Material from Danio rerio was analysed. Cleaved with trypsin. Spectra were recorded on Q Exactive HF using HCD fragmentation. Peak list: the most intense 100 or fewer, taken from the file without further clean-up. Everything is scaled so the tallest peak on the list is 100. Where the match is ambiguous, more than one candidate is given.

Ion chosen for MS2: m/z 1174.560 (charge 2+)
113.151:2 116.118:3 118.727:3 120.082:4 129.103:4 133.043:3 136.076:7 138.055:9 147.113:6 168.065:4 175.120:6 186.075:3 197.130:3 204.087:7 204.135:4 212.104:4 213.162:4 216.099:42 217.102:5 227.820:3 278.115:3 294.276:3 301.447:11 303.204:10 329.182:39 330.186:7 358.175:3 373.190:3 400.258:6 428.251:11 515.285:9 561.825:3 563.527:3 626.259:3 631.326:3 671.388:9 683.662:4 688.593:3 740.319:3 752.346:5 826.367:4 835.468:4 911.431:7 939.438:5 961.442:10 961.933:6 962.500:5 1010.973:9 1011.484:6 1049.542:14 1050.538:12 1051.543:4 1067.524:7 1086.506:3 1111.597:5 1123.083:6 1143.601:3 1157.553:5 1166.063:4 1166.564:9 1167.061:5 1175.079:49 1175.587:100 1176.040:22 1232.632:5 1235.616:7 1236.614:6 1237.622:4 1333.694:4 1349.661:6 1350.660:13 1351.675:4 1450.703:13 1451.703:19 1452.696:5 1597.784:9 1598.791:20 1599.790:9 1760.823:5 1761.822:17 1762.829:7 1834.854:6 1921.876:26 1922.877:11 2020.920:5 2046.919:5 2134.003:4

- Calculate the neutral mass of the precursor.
  (m/z − 1.00728) × 2 = 2347.105 Da.

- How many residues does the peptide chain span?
  19 amino acid residues.

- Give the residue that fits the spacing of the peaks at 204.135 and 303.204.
  The difference is 99.069, which corresponds to valine (V), residue mass 99.068.

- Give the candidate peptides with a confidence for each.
  1. SQLVC[+57.0215]YFTNWSQYRPDVGK (confidence 99%)

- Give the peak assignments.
    216.10 b2+
  329.18 b3+
  1451.70 y12+ isotope
  1049.54 y9+
  1450.70 y12+
  1050.54 y9+ isotope
  428.25 b4+
  303.20 y3+
  515.29 y5+
  1597.78 y13+
  1166.56 prec-NH3++ isotope
  671.39 y6+
  1235.62 y10+
  136.08 imm. Y
  330.19 b3+ isotope
  147.11 y1+
  1236.61 y10+ isotope
  1349.66 y11+
  400.26 a4+
  1760.82 y14+
  962.50 y8+
  1167.06 prec-NH3++ 2nd isotope
  1452.70 y12+ 2nd isotope
  217.10 b2+ isotope
  1237.62 y10+ 2nd isotope
  1166.06 prec-NH3++
  204.14 y2+
  129.10 y1-H2O+
  120.08 imm. F
  1051.54 y9+ 2nd isotope
  373.19 LVC[+57.0215] internal
  133.04 imm. C(cam)

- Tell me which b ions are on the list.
  b2, b3 and b4.